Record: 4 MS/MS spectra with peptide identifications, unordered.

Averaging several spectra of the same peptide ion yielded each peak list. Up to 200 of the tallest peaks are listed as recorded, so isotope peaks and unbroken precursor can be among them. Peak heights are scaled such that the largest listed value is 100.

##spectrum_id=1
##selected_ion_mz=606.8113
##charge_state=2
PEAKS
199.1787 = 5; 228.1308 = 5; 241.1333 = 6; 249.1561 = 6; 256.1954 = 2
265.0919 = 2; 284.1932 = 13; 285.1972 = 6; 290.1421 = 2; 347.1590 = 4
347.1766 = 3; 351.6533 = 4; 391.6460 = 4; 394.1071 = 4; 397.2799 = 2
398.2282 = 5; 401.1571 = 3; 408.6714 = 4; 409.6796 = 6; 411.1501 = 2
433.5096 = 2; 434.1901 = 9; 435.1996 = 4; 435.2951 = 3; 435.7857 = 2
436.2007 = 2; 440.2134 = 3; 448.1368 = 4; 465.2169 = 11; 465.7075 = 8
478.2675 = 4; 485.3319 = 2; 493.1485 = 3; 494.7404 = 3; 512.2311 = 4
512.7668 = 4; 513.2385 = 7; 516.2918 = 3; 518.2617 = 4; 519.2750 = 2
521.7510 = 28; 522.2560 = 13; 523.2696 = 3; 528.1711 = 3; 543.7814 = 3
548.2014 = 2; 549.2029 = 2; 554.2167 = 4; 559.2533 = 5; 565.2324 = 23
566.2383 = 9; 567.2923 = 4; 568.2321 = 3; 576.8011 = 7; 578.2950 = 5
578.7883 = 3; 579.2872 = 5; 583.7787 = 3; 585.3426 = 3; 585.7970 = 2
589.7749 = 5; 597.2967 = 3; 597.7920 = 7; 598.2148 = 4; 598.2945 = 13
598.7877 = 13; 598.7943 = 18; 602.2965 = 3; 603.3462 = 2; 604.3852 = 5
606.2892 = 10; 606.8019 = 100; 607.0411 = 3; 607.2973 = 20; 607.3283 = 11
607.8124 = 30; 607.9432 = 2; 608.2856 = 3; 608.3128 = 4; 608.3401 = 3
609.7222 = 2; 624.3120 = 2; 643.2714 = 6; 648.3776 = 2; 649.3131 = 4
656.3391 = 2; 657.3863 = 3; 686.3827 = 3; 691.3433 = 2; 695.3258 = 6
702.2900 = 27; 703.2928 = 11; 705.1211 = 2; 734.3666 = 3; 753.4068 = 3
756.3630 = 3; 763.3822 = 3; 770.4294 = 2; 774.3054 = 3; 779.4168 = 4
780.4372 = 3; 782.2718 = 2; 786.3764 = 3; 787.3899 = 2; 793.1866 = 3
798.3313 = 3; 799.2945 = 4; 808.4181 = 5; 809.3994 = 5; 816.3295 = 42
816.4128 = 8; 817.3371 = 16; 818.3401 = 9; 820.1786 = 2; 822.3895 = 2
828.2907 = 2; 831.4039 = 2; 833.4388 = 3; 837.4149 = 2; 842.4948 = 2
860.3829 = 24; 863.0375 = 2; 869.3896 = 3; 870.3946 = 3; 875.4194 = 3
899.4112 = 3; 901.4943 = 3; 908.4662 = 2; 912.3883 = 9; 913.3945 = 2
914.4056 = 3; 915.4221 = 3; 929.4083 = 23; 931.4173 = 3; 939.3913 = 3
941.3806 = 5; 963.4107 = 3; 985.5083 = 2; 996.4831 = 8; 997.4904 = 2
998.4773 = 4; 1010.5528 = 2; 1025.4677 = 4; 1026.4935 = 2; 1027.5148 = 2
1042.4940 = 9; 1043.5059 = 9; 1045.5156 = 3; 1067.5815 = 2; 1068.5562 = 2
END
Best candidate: GILLNHMSGDR [99%]
Fragment annotation: internal-LN = 228.1308; a3 = 256.1954; b3 = 284.1932; y2 = 290.1421; y3 = 347.1590; y6²⁺ = 351.6533; b4 = 397.2799; y7²⁺ = 408.6714; y4 = 434.1901; y4 M+1 = 435.1996; y4 M+2 = 436.2007; y8²⁺ = 465.2169; internal-LLNH = 478.2675; y9-NH3²⁺ = 513.2385; y9²⁺ = 521.7510; y9²⁺ M+1 = 522.2560; y5-NH3 = 548.2014; y5 = 565.2324; y5 M+1 = 566.2383; y10²⁺ = 578.2950; y10²⁺ M+1 = 578.7883; precursor-H2O²⁺ = 597.7920; precursor-NH3²⁺ = 598.2945; precursor-NH3²⁺ M+1 = 598.7877; precursor-NH3²⁺ M+1 = 598.7943; precursor²⁺ = 606.8019; precursor²⁺ M+1 = 607.2973; b6 = 648.3776; y6 = 702.2900; y6 M+1 = 703.2928; b7 = 779.4168; y7-H2O = 798.3313; y7-NH3 = 799.2945; y7 = 816.3295; y7 M+1 = 817.3371; y7 M+2 = 818.3401; y8-NH3 = 912.3883; y8-NH3 M+1 = 913.3945; y8 = 929.4083; y9-NH3 = 1025.4677; y9 = 1042.4940; y9 M+1 = 1043.5059

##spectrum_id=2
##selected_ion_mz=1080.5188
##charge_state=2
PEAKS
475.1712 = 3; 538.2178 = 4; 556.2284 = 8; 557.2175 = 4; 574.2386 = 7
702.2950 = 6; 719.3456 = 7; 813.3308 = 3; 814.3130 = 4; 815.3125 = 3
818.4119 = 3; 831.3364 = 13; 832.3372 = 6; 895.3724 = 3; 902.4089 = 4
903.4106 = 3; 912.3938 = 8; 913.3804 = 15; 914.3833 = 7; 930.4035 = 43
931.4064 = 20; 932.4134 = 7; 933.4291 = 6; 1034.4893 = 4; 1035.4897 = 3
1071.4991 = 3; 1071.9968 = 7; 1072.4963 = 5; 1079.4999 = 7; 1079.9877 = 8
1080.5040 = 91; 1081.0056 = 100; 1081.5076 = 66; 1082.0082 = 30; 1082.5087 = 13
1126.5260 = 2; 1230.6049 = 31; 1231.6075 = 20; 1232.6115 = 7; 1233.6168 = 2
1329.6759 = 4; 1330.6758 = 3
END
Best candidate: GENSSVQEVPVTDVSQDLEK [90%]
Fragment annotation: b5 = 475.1712; b6-H2O = 556.2284; b6-NH3 = 557.2175; b6 = 574.2386; b7 = 702.2950; y6 = 719.3456; b8-H2O = 813.3308; b8-NH3 = 814.3130; b8-NH3 M+1 = 815.3125; y7 = 818.4119; b8 = 831.3364; b8 M+1 = 832.3372; a9 = 902.4089; a9 M+1 = 903.4106; b9-H2O = 912.3938; b9-NH3 = 913.3804; b9-NH3 M+1 = 914.3833; b9 = 930.4035; b9 M+1 = 931.4064; b9 M+2 = 932.4134; b9 M+3 = 933.4291; y9 = 1034.4893; y9 M+1 = 1035.4897; precursor-H2O²⁺ = 1071.4991; precursor-NH3²⁺ = 1071.9968; precursor-NH3²⁺ M+1 = 1072.4963; precursor²⁺ = 1080.5040; precursor²⁺ M+1 = 1081.0056; precursor²⁺ M+2 = 1081.5076; precursor²⁺ M+3 = 1082.0082; b11 = 1126.5260; y11 = 1230.6049; y11 M+1 = 1231.6075; y11 M+2 = 1232.6115; y11 M+3 = 1233.6168; y12 = 1329.6759; y12 M+1 = 1330.6758

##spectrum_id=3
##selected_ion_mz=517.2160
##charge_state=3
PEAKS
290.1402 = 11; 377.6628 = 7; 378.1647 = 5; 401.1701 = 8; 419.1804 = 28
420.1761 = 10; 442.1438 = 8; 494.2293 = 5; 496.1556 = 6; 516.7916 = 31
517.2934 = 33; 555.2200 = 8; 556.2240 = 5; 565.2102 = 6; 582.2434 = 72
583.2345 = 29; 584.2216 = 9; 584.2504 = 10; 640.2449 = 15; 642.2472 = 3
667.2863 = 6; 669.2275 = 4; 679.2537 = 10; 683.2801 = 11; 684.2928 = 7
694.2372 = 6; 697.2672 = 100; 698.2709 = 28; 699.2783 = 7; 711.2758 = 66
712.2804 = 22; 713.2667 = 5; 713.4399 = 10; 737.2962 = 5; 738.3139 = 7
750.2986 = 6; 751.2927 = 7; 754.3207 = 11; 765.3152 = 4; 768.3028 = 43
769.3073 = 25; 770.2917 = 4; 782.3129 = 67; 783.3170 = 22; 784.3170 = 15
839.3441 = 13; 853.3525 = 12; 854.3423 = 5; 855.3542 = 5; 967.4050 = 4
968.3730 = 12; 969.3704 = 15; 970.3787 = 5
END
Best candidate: GC[Carbamidomethyl]DHLGAAADYEDR [99%]
Fragment annotation: y2 = 290.1402; y3-H2O = 401.1701; y3 = 419.1804; y7²⁺ = 420.1761; a5 = 555.2200; a5 M+1 = 556.2240; b5-H2O = 565.2102; y4 = 582.2434; b5 = 583.2345; b6 = 640.2449; y5-H2O = 679.2537; a7 = 683.2801; a7 M+1 = 684.2928; y5 = 697.2672; y5 M+1 = 698.2709; y5 M+2 = 699.2783; b7 = 711.2758; b7 M+1 = 712.2804; y6-H2O = 750.2986; y6-NH3 = 751.2927; a8 = 754.3207; y6 = 768.3028; y6 M+1 = 769.3073; b8 = 782.3129; b8 M+1 = 783.3170; b8 M+2 = 784.3170; y7 = 839.3441; b9 = 853.3525; b9 M+1 = 854.3423; b9 M+2 = 855.3542; y9 = 967.4050; b10 = 968.3730

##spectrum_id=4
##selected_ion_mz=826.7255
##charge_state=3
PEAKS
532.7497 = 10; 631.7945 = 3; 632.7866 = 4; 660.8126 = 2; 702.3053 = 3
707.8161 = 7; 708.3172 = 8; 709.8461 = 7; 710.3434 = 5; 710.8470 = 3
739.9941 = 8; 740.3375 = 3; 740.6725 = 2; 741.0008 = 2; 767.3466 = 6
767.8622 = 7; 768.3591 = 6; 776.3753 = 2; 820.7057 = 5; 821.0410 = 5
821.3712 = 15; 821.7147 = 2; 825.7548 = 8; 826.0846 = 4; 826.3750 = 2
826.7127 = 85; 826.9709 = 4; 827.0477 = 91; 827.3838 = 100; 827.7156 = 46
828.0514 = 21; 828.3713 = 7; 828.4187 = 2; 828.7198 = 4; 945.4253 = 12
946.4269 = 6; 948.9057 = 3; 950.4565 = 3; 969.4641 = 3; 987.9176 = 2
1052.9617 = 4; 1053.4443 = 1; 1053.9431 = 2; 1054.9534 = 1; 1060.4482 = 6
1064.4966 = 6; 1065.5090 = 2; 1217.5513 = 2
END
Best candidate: FLLHAC[Carbamidomethyl]AHNPTGVDPTEEQWR [90%]
Fragment annotation: b9²⁺ = 532.7497; b11²⁺ = 631.7945; y18³⁺ = 702.3053; y12²⁺ = 707.8161; y12²⁺ M+1 = 708.3172; b13²⁺ = 709.8461; b13²⁺ M+1 = 710.3434; b13²⁺ M+2 = 710.8470; y19³⁺ = 739.9941; y19³⁺ M+1 = 740.3375; y19³⁺ M+2 = 740.6725; y19³⁺ M+3 = 741.0008; b14²⁺ = 767.3466; precursor-H2O³⁺ = 820.7057; precursor-H2O³⁺ M+1 = 821.0410; precursor³⁺ = 826.7127; precursor³⁺ M+1 = 827.0477; precursor³⁺ M+2 = 827.3838; precursor³⁺ M+3 = 827.7156; y7 = 945.4253; y7 M+1 = 946.4269; y16²⁺ = 948.9057; b8 = 950.4565; y18²⁺ = 1052.9617; y8 = 1060.4482; b9 = 1064.4966; b9 M+1 = 1065.5090

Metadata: Sample origin: Zea mays. The method of fragmentation was CID.